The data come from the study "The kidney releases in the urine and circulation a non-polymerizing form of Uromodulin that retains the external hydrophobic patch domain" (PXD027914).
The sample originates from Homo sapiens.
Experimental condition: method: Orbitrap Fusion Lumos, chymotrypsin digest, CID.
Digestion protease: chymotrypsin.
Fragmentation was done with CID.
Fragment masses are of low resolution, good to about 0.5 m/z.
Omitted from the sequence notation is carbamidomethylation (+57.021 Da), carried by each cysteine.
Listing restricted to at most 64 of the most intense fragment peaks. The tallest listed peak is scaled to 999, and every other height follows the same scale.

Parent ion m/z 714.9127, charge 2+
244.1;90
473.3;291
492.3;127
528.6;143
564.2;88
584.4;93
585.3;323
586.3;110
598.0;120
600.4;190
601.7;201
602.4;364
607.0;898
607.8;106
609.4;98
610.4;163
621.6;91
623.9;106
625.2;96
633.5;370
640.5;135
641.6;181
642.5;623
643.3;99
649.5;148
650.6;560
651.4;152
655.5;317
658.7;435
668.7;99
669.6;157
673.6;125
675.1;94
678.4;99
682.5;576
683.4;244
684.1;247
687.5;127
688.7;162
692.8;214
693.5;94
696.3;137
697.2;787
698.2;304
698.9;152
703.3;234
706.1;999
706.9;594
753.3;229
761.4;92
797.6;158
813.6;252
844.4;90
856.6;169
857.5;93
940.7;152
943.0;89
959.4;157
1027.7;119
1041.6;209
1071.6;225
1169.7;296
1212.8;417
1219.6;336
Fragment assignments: 473.3 -> y5; 1071.6 -> y10; 600.4 -> y11++; 687.5 -> b6; 1027.7 -> b9; 1212.8 -> b11; 607.0 -> b11++; 655.5 -> b12++ or y12-H2O++; 706.1 -> prec-H2O++
Likeliest peptide: TQKTIDRLAGKPT (99%)
Molecular formula: C61H109N19O20
Theoretical neutral mass: 1427.8096 Da
Mass error: +0.9 ppm
Bonds covered: 6 of 12
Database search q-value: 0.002
Residues the ladder does not order: T1-Q2, T4-D6, R7-L8, G10-K11, P12-T13